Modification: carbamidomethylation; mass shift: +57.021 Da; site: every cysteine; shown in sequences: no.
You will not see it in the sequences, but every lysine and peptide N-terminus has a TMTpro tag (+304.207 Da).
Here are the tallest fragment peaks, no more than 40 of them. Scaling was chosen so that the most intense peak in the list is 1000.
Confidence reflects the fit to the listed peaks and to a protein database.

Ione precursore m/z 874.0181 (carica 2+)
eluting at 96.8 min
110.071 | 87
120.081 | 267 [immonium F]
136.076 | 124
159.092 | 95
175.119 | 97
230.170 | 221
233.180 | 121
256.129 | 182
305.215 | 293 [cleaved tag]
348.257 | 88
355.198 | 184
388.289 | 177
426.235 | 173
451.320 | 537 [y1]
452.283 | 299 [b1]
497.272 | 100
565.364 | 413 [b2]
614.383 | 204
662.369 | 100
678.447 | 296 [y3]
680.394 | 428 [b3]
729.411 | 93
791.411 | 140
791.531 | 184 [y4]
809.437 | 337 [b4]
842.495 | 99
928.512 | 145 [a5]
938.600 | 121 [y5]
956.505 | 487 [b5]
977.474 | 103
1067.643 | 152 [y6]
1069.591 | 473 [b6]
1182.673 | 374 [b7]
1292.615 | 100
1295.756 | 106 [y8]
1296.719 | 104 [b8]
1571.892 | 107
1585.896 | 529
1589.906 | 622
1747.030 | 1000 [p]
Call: FLDEFLLNK, 0.99
PTMs: only the fixed ones | Formula: C71[13C]14H133N13[15N]4O21 | Calculated monoisotopic mass: 1746.0213 Da | Matched intensity: 62% | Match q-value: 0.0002 | Species: Rattus norvegicus | Precursor neutral mass: 1746.022 Da | Residues whose order the peaks leave open: none

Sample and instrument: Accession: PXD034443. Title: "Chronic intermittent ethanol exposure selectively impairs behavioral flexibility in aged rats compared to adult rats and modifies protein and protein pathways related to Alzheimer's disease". The biological material was derived from Rattus norvegicus. Conditions of this sample: material: hippocampus; time: aged (70 weeks old at start); tmt mix: ethanol gavage and water gavage rats; fraction: 14. Enzymatic digestion was performed using trypsin. Analysis was carried out on Q Exactive HF.